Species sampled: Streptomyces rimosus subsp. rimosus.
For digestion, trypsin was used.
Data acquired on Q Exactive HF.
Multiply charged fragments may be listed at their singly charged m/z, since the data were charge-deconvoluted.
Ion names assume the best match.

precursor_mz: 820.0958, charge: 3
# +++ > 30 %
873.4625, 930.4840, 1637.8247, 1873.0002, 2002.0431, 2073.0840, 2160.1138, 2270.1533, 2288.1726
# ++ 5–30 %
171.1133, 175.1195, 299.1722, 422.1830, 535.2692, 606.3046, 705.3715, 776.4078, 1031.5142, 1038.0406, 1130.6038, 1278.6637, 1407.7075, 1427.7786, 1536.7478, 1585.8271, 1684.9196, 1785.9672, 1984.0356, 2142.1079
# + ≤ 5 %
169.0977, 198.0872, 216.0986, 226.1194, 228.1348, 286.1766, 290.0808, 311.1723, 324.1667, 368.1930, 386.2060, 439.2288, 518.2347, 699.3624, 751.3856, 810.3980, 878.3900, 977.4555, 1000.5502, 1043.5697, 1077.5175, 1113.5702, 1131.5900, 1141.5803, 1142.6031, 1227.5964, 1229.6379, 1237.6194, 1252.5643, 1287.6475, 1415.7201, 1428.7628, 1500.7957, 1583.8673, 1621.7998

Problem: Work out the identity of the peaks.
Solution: y(1) at 175.12 | y(3) at 422.18 | y(4) at 535.27 | y(5) at 606.30 | y(6) at 705.37 | y(7) at 776.41 | y(8) at 873.46 | y(9) at 930.48 | y(10) at 1043.57 | y(11) at 1130.60 | y(14) at 1427.78 | y(15) at 1583.87 | y(16) at 1684.92 | y(17) at 1785.97 | y(18) at 1873.00 | y(19) at 2002.04 | y(20) at 2073.08 | y(21) at 2160.11 | y(22) at 2288.17 | b(2) at 171.11 | b(3) at 299.17 | b(4) at 386.21 | b(10) at 1031.51 | b(14) at 1415.72 | b(16) at 1585.83 | y(11)-NH3 at 1113.57 | y(19)-H2O at 1984.04 | y(21)-H2O at 2142.11 | y(22)-H2O at 2270.15 | b(4)-H2O at 368.19 | b(5)-H2O at 439.23 | b(14)-H2O²⁺ at 699.36 | p²⁺ at 1229.64 | PA internal at 169.10 | QS-H2O internal at 198.09 | QS internal at 216.10 | GPA internal at 226.12 | VQ internal at 228.13

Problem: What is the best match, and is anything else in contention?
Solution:
* AVQSAESTTRPTVSLGPAVALSC(+57.02)R: 99%

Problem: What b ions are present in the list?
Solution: b2, b3, b4, b10, b14 and b16.

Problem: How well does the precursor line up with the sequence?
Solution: The calculated m/z is 820.0955, so the error is +0.4 ppm.

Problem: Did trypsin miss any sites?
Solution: No.